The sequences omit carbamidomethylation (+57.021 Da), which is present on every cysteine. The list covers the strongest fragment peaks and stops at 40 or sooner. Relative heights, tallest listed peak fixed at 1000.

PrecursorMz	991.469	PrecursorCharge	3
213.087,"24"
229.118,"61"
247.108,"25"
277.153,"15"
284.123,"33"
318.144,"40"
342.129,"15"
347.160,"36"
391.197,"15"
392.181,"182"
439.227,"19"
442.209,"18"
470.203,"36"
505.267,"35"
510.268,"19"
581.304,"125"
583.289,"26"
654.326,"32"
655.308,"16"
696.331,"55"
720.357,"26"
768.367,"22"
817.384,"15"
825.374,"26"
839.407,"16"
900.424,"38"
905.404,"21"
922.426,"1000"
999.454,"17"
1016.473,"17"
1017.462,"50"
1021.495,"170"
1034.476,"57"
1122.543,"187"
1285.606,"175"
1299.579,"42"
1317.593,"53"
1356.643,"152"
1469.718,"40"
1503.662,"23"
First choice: DLYINTEGGAPDAWLAYTVPEDAAYTR - very high, 99%
Modifications: none
Theoretical neutral mass: 2971.3876 Da
Intensity explained: 92%
Bond coverage: 17 of 26
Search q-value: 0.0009
Precursor neutral mass: 2971.385 Da
Order not shown by the fragments: D1-L2, N5-T6, E7-A10, P11-A13, Y25-R27
Peak assignments:
213.087,"24" int PD
229.118,"61" b2
247.108,"25" none
277.153,"15" int LY
284.123,"33" int APD
318.144,"40" none
342.129,"15" int PED
347.160,"36" none
391.197,"15" int YIN
392.181,"182" b3
439.227,"19" y3
442.209,"18" none
470.203,"36" int PDAW
505.267,"35" b4
510.268,"19" y4
581.304,"125" y5
583.289,"26" int PDAWL
654.326,"32" int PDAWLA
655.308,"16" none
696.331,"55" y6
720.357,"26" b6
768.367,"22" none
817.384,"15" none
825.374,"26" y7
839.407,"16" none
900.424,"38" none
905.404,"21" y8-NH3
922.426,"1000" y8
999.454,"17" none
1016.473,"17" b10-H2O
1017.462,"50" b10-NH3
1021.495,"170" y9
1034.476,"57" b10
1122.543,"187" y10
1285.606,"175" y11
1299.579,"42" b13-H2O
1317.593,"53" b13
1356.643,"152" y12
1469.718,"40" y13
1503.662,"23" b14

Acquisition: The biological source of the sample is Verticillium dahliae JR2. Mycelia grown 2 days in simulated xylem medium in light; GFP-trap pull-down; chloroform-methanol extraction; trypsin digestion with RapiGest; StageTip cleanup; LC-MS/MS on Q Exactive HF (HCD); MaxQuant/Perseus label-free analysis. Experimental condition: strain: JR2; material: mycelium; medium: simulated xylem medium; time: 2 days; extract: GFP pull-down eluate. For digestion, trypsin was used. Data were collected on Q Exactive HF. The peak lists were processed by MaxQuant, which moves fragments of known charge to their 1+ m/z.